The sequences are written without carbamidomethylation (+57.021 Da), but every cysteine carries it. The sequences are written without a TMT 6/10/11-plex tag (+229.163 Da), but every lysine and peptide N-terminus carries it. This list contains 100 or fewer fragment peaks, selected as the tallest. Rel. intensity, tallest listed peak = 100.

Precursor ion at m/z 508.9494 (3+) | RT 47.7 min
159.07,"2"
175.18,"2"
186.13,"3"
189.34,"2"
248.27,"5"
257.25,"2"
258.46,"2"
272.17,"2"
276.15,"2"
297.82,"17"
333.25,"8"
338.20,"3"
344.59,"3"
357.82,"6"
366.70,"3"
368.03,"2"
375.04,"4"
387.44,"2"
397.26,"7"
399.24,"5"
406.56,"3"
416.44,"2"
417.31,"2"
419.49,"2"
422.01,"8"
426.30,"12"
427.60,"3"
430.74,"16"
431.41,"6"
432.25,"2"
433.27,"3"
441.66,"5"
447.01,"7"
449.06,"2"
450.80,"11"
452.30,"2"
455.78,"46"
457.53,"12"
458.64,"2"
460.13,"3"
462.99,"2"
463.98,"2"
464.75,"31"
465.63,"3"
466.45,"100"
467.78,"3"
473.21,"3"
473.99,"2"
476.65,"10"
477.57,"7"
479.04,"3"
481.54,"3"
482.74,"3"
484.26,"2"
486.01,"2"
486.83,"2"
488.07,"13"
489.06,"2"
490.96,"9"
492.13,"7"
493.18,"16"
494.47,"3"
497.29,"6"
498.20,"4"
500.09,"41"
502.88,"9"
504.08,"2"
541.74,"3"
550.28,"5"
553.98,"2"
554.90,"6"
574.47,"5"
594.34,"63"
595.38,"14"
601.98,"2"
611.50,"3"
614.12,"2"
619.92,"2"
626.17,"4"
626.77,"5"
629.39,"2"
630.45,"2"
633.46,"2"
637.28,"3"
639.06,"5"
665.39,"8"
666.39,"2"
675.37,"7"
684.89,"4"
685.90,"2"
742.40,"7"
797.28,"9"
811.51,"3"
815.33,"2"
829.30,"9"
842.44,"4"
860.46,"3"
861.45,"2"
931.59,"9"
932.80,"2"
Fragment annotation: y6^2+ 297.82; y8^2+ 397.26; y4 426.30; b7^2+ 430.74; b8-H2O^2+ 457.53; b8^2+ 466.45; y10^2+ 476.65; y5 497.29; y6 594.34; y6 iso1 595.38; y7 665.39; y7 iso1 666.39; b5 675.37; b7 860.46; b7 iso1 861.45; b8 931.59
Best candidate: TATATGQAPAPGPR (prob. 99%)
Calculated mass: 1523.8259 Da
Precursor error: +0.3 ppm
Protein match: Vacuolar protein sorting-associated protein 13 (PAPYR_3397, A0ABQ8UMH0)
Location: 73-86
Taxon: Paratrimastix pyriformis
Residues whose order the peaks leave open: T1-A4, P11-R14

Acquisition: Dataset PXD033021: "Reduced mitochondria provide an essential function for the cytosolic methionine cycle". Sample organism: Paratrimastix pyriformis. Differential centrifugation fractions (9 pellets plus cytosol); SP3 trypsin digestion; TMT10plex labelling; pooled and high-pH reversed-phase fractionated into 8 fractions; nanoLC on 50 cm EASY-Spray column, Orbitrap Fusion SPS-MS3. The sample: material: cells; tmt channels: differential centrifugation subcellular fractions (LOPIT). Peptides were produced with trypsin as the protease. How were the spectra acquired? On Orbitrap Fusion, using CID. The fragment scans are low resolution (about ±0.5 m/z).